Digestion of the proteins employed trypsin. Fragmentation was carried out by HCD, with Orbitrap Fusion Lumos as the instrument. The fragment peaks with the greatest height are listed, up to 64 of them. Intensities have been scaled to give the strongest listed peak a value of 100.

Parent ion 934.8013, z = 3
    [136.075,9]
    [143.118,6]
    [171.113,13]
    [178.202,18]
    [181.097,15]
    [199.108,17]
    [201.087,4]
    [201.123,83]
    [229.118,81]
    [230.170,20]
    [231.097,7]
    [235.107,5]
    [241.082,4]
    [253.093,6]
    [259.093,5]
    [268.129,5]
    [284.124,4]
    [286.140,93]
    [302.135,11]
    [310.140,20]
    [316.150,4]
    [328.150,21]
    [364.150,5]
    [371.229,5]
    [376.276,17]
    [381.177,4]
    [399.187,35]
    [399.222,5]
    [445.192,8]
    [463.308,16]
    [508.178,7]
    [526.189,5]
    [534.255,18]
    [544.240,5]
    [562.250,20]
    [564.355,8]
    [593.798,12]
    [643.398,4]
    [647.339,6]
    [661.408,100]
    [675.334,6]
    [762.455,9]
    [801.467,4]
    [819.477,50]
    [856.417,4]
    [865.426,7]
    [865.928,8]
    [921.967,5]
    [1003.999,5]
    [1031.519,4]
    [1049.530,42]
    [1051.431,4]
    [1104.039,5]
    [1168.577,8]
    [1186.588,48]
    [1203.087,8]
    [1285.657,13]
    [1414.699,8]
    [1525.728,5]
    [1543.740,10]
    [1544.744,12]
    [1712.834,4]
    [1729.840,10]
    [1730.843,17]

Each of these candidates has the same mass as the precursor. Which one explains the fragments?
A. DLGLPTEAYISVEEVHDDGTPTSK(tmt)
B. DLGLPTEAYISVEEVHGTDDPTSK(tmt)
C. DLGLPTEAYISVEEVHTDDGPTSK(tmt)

Answer: A, DLGLPTEAYISVEEVHDDGTPTSK(tmt). In terms of matched b and y ions, the counts are 18 for A, 16 for B and 16 for C.

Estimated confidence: 99%
Assignments: imm. Y = 136.075, internal LG-CO = 143.118, internal LG = 171.113, internal PT-H2O = 181.097, internal PT = 199.108, internal EA = 201.087, a(2) = 201.123, b(2) = 229.118, whole tag = 230.170, internal TE = 231.097, internal AY = 235.107, internal EE-H2O = 241.082, internal HD = 253.093, internal EE = 259.093, b(3)-H2O = 268.129, internal TEA-H2O = 284.124, b(3) = 286.140, internal TEA = 302.135, internal PTE-H2O = 310.140, internal SVE = 316.150, internal PTE = 328.150, internal EAY = 364.150, a(4) = 371.229, y(1) = 376.276, internal PTEA = 399.187, b(4) = 399.222, internal SVEE = 445.192, y(2) = 463.308, internal PTEAY = 562.250, y(3) = 564.355, y(9)++ = 593.798, y(4)-H2O = 643.398, y(4) = 661.408, internal PTEAYI = 675.334, y(5) = 762.455, y(6)-H2O = 801.467, y(6) = 819.477, y(14)-H2O++ = 856.417, y(14)++ = 865.426, y(14)++ M+1 = 865.928, y(15)++ = 921.967, y(8)-H2O = 1031.519, y(8) = 1049.530, y(9)-H2O = 1168.577, y(9) = 1186.588, y(10) = 1285.657, y(11) = 1414.699, y(12)-H2O = 1525.728, y(12) = 1543.740, y(12) M+1 = 1544.744, y(14) = 1729.840, y(14) M+1 = 1730.843